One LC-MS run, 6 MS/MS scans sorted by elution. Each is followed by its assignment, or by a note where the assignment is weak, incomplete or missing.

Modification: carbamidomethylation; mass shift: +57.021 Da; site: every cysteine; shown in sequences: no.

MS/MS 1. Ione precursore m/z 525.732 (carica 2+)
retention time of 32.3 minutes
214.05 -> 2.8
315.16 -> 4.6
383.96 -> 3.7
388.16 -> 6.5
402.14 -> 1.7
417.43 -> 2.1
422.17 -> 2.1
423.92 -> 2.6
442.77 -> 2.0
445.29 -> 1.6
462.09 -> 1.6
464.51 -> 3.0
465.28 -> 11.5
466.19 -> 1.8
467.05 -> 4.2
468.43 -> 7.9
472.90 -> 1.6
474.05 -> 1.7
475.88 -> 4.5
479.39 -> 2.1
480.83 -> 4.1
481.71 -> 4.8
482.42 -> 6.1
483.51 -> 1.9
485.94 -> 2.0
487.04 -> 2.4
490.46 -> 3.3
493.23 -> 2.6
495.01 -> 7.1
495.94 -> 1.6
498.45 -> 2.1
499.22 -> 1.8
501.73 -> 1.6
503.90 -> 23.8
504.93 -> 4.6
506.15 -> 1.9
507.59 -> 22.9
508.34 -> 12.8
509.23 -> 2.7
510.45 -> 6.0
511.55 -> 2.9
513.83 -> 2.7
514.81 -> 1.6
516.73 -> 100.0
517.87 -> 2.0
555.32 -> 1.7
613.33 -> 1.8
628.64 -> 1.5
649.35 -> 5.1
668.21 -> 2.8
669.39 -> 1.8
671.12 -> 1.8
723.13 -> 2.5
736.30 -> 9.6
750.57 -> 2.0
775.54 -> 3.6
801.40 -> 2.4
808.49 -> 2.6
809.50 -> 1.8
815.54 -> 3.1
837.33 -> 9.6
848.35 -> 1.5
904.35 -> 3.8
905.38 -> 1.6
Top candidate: [Carbamyl]-GLTSDEEEK (confidence 0.90)
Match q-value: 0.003; Order not shown by the fragments: G1-L2, D5-E8
Peak identities: b2 at 214.05 | b3 at 315.16 | y3-NH3 at 388.16 | prec-H2O 2+ at 516.73 | y5 at 649.35 | y6 at 736.30 | y7 at 837.33 | b8 at 904.35 | b8 isotope at 905.38

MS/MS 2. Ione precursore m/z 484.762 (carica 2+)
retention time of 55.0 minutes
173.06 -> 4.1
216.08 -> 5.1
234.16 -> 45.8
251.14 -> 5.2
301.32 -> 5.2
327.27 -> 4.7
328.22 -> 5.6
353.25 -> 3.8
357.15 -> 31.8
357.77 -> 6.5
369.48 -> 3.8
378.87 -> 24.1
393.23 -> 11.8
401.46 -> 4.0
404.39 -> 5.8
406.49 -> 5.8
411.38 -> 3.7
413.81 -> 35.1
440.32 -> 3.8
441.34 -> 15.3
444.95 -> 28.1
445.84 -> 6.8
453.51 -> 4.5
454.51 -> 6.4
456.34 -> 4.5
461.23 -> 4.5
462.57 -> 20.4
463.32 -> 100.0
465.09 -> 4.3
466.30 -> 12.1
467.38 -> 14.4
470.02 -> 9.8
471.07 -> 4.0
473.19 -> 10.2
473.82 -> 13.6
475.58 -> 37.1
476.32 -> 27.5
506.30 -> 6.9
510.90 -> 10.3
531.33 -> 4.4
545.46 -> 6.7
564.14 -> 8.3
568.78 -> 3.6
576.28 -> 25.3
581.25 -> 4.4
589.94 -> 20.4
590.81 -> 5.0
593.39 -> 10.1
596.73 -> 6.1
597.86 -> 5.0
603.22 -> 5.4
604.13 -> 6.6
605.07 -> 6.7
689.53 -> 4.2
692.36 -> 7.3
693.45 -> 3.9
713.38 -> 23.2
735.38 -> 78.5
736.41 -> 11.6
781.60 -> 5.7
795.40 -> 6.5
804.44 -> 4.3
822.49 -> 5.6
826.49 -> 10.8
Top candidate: [Carbamyl]-VLHINDSK (confidence 0.85); something unlisted (confidence 0.15)
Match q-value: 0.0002; Order not shown by the fragments: N5-D6
Peak identities: y2 at 234.16 | y6 2+ at 357.15 | b3 at 393.23 | y7 2+ at 413.81 | y4 at 463.32 | prec-H2O 2+ at 475.58 | b4 at 506.30 | y5 at 576.28 | y6 at 713.38 | b6 at 735.38 | b6 isotope at 736.41 | b7-H2O at 804.44 | b7 at 822.49 | y7 at 826.49

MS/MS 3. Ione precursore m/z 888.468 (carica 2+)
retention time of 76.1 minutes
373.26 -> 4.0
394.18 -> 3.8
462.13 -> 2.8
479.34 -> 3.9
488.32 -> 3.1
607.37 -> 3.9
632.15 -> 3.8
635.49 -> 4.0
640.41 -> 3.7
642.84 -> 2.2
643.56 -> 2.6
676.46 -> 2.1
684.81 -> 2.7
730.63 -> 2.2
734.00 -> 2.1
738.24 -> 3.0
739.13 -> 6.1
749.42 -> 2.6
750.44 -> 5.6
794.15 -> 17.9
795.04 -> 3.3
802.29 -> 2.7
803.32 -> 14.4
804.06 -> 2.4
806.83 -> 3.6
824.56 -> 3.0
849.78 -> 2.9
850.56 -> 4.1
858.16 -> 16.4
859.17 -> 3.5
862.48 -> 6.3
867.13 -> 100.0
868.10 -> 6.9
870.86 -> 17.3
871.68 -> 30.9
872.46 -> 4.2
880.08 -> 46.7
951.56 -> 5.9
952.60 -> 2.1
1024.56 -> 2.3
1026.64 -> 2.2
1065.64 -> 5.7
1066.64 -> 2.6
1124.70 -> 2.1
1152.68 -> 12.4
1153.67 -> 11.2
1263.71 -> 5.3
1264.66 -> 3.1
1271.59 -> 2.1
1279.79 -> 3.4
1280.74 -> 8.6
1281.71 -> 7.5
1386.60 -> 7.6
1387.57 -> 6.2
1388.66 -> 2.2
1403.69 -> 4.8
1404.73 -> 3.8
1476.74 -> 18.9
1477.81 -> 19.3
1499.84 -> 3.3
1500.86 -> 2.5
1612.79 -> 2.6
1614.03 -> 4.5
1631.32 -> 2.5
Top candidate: [Carbamyl]-KQPVQSNTTNFDILK (confidence 0.75); K[Carbamyl]QPVQSNTTNFDILK (confidence 0.10)
These differ only in where the modification sits.
Peak identities under the best match: y3 at 373.26 | b4-NH3 at 479.34 | y4 at 488.32 | b5-NH3 at 607.37 | y5 at 635.49 | y13 2+ at 739.13 | y6 at 749.42 | y14-H2O 2+ at 794.15 | y14 2+ at 803.32 | y7 at 850.56 | y8 at 951.56 | y8 isotope at 952.60 | y9 at 1065.64 | y9 isotope at 1066.64 | y10 at 1152.68 | y10 isotope at 1153.67 | y11-NH3 at 1263.71 | y11-NH3 isotope at 1264.66 | b11-NH3 at 1271.59 | y11 at 1280.74 | y11 isotope at 1281.71 | b12-NH3 at 1386.60 | b12-NH3 isotope at 1387.57 | b12 at 1403.69 | b12 isotope at 1404.73 | y13 at 1476.74 | y13 isotope at 1477.81 | b13-NH3 at 1499.84 | b13-NH3 isotope at 1500.86 | b14-NH3 at 1612.79

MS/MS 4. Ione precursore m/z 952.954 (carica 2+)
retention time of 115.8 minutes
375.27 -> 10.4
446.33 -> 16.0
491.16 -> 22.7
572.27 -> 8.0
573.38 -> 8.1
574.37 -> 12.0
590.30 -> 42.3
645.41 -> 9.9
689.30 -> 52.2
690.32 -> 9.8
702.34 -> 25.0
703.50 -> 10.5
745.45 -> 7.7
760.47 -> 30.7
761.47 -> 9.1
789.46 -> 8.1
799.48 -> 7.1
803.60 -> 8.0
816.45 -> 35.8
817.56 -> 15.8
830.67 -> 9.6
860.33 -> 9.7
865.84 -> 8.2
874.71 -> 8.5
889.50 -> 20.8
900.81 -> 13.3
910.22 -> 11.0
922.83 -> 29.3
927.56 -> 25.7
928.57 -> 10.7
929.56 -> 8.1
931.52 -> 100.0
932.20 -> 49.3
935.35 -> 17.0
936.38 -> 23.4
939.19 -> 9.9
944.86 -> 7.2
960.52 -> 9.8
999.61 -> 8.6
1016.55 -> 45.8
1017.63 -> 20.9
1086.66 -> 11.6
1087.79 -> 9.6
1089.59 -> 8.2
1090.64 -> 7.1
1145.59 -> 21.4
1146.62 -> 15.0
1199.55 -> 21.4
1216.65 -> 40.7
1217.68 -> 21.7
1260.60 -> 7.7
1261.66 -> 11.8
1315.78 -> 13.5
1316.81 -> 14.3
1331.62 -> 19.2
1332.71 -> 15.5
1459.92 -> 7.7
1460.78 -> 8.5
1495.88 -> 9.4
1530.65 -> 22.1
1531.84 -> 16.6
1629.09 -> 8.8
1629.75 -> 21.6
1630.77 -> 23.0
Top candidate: [Carbamyl]-NGFEVVAEAENGAQAVEK (confidence 0.90)
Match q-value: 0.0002; Order not shown by the fragments: G2-E4, E17-K18
Peak identities: y3 at 375.27 | y4 at 446.33 | b4 at 491.16 | b5-H2O at 572.27 | y11 2+ or b5-NH3 at 573.38 | y5 at 574.37 | b5 at 590.30 | y6 at 645.41 | b6 at 689.30 | b6 isotope at 690.32 | y7 at 702.34 | y7 isotope at 703.50 | b7 at 760.47 | b7 isotope at 761.47 | y8-NH3 at 799.48 | y8 at 816.45 | y8 isotope at 817.56 | y17 2+ at 874.71 | b8 at 889.50 | prec-NH3 2+ at 944.86 | b9 at 960.52 | y10 at 1016.55 | y10 isotope at 1017.63 | b10 at 1089.59 | b10 isotope at 1090.64 | y11 at 1145.59 | y11 isotope at 1146.62 | y12-NH3 at 1199.55 | y12 at 1216.65 | y12 isotope at 1217.68 | b12 at 1260.60 | y13 at 1315.78 | b13 at 1331.62 | b13 isotope at 1332.71 | b14 at 1459.92 | b14 isotope at 1460.78 | b15 at 1530.65 | b15 isotope at 1531.84 | b16 at 1629.75 | b16 isotope at 1630.77

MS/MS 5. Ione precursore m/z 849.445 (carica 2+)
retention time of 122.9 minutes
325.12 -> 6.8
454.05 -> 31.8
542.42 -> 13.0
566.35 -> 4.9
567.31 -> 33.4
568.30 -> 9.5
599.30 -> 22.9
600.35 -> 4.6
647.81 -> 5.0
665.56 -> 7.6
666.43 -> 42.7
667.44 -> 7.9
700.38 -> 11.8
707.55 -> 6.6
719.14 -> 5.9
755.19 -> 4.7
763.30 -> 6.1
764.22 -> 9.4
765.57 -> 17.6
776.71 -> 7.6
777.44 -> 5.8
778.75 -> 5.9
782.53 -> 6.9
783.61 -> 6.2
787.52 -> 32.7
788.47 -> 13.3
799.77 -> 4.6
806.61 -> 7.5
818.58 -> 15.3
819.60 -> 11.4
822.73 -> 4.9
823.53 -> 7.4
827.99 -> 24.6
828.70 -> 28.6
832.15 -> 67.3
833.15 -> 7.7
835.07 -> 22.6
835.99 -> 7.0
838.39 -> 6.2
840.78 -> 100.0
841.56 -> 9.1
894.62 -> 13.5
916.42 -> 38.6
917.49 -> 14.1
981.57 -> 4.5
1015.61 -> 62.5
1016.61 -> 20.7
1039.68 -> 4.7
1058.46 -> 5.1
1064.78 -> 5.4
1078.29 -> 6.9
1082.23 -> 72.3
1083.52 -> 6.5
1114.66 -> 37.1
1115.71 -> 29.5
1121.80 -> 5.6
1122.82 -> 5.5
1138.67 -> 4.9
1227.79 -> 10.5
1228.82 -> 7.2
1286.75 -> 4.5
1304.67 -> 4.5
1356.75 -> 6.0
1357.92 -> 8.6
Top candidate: unassigned

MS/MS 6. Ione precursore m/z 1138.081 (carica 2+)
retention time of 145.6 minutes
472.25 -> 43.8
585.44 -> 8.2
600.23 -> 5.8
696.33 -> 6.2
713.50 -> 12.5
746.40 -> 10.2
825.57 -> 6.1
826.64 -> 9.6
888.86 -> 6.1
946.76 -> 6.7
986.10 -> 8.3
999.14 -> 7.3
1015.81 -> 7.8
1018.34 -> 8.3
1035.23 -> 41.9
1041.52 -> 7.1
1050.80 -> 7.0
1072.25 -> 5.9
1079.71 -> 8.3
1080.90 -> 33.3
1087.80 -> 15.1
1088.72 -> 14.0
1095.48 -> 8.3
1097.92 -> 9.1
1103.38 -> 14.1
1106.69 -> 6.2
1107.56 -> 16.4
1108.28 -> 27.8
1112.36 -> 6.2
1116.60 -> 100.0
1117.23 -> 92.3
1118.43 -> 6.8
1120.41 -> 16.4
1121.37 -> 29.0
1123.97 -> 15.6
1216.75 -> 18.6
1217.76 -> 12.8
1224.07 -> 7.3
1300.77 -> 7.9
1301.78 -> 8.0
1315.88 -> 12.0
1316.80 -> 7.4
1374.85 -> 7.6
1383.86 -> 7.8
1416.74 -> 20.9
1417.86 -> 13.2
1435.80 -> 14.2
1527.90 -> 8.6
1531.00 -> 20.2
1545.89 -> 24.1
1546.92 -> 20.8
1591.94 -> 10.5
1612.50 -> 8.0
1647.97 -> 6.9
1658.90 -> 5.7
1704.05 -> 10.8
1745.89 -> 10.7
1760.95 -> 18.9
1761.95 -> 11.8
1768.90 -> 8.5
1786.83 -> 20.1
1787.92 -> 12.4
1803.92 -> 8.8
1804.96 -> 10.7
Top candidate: [Carbamyl]-GGKDETVETVENFLQIPIDK (confidence 0.60); GGK[Carbamyl]DETVETVENFLQIPIDK (confidence 0.10); something unlisted (confidence 0.30)
These differ only in where the modification sits.
Peak identities under the best match: y4 at 472.25 | y5 at 585.44 | y6-NH3 at 696.33 | y6 at 713.50 | y7 at 826.64 | b10-H2O at 1041.52 | y18-H2O 2+ at 1050.80 | y9 at 1087.80 | y10 at 1216.75 | y10 isotope at 1217.76 | y11 at 1315.88 | y11 isotope at 1316.80 | y12 at 1416.74 | y12 isotope at 1417.86 | y13-H2O at 1527.90 | y13 at 1545.89 | y13 isotope at 1546.92 | y15 at 1745.89 | b16-NH3 at 1786.83 | b16-NH3 isotope at 1787.92 | b16 at 1803.92 | b16 isotope at 1804.96

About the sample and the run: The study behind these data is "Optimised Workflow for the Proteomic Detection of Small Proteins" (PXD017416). The sample was obtained from Bacillus subtilis subsp. subtilis str. 168. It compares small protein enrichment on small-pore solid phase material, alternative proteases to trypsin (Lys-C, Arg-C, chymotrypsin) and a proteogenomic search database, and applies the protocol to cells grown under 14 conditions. The sample: strain: 168 trp+; material: cells; extract: Lys-C digest; method: LTQ Orbitrap Elite, CID. The digestion used trypsin. The fragments were produced by CID. MS2 resolution: low (0.5 m/z tolerance).